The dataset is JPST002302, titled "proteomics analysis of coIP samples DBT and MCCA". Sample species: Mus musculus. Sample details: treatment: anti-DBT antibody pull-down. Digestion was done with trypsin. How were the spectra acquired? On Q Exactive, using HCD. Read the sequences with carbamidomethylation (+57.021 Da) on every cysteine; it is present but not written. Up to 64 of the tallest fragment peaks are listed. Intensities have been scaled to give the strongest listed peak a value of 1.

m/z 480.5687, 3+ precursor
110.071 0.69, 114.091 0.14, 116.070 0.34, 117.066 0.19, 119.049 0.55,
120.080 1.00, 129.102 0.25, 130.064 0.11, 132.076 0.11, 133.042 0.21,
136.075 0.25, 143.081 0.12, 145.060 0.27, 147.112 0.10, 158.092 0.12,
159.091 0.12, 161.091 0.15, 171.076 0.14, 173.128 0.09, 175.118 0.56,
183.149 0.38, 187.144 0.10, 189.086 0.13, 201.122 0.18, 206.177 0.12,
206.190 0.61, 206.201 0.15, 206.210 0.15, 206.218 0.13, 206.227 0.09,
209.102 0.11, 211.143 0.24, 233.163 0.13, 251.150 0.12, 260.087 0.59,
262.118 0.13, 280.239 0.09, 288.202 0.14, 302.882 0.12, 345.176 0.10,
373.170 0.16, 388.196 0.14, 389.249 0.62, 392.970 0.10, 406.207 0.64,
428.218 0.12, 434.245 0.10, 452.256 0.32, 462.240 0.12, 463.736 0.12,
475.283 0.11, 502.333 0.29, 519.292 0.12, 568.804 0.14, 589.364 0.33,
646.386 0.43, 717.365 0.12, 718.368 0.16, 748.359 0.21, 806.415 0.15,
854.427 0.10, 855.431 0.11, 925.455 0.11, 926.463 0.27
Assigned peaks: y1 +R 175.118, y2 +I 288.202, y3 +T 389.249, y4 +L 502.333, y5 +S 589.364, y6 +G 646.386, y7 +C 806.415, b2 +SG 145.060, b3 +D 260.087, b4 +L 373.170, y1-NH3 158.092, a2 117.066, a4 345.176, F immonium 120.080, C(cam) immonium 133.042
Candidate: SGDLFNCGSLTIR (prob. 99%)
Chemical formula: C60H98N18O21S | Precursor error: -2.2 ppm | Backbone bonds with an ion: 10 of 12 | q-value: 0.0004 | Protein: 2-oxoisovalerate dehydrogenase subunit beta, mitochondrial (Bckdhb, Q6P3A8) | Protein's organism: Mus musculus